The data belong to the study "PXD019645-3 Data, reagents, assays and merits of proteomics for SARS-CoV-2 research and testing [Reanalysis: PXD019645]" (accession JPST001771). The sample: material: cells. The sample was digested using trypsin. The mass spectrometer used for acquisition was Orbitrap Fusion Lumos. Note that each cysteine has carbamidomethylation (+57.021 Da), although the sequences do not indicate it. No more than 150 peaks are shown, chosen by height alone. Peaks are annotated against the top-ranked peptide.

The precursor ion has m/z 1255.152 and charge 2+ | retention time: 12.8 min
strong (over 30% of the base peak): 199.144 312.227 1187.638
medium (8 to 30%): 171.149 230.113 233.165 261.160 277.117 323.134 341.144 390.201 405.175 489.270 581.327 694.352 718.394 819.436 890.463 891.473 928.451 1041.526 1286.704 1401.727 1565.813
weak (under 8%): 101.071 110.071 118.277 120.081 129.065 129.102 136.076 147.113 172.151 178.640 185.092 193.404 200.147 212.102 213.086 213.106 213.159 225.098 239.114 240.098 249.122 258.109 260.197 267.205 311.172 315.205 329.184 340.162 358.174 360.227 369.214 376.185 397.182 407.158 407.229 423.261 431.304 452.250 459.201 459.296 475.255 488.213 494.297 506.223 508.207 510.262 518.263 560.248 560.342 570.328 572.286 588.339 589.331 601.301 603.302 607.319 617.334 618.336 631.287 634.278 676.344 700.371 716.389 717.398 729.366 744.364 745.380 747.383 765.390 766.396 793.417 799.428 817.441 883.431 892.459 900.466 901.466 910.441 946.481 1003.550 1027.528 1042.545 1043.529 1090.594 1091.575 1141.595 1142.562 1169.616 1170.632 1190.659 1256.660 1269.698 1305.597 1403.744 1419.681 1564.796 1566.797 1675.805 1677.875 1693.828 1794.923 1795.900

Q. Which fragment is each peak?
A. imm Q = 101.07, imm H = 110.07, imm F = 120.08, y1-H2O = 129.10, imm Y = 136.08, y1 = 147.11, a2 = 171.15, a2 13C = 172.15, internal-PS = 185.09, b2 = 199.14, b2 13C = 200.15, internal-QT-H2O = 212.10, internal-VI = 213.16, internal-HS = 225.10, internal-QT = 230.11, internal-IF-CO = 233.17, internal-TH = 239.11, internal-EQ-H2O = 240.10, internal-FE-CO = 249.12, internal-EQ = 258.11, y2 = 260.20, internal-IF = 261.16, internal-FE = 277.12, b3 = 312.23, internal-QTQ-H2O = 340.16, internal-QTQ = 358.17, internal-VIF = 360.23, internal-PSLA = 369.21, internal-IFE = 390.20, internal-ATHS = 397.18, internal-FEQ = 405.18, internal-QYD = 407.16, y3 = 423.26, a4 = 431.30, internal-HSAY = 459.20, b4 = 459.30, internal-VIFE = 489.27, y4 = 494.30, internal-FEQT = 506.22, internal-IFEQ = 518.26, a5 = 560.34, b5-H2O = 570.33, y5 = 581.33, b5 = 588.34, internal-PSLATH = 607.32, y6-H2O = 700.37, b6 = 716.39, y6 = 718.39, b7-H2O = 799.43, b7 = 817.44, y7 = 819.44, y8 = 890.46, y8 13C = 891.47, y9 = 1003.55, y10 = 1090.59, y11-H2O = 1169.62, y11 = 1187.64, y12-NH3 = 1269.70, y12 = 1286.70, y13 = 1401.73, y14 = 1564.80, y15-NH3 = 1675.81

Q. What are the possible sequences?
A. VVIFEQTQYDVPSLATHSAYLK
Match confidence: 0.99
Close rivals: none close

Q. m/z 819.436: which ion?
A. The signal at m/z 819.436 corresponds to y7, namely the last 7 residues (THSAYLK), charge 1+.

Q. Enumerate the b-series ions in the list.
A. b2, b3, b4, b5, b6 and b7.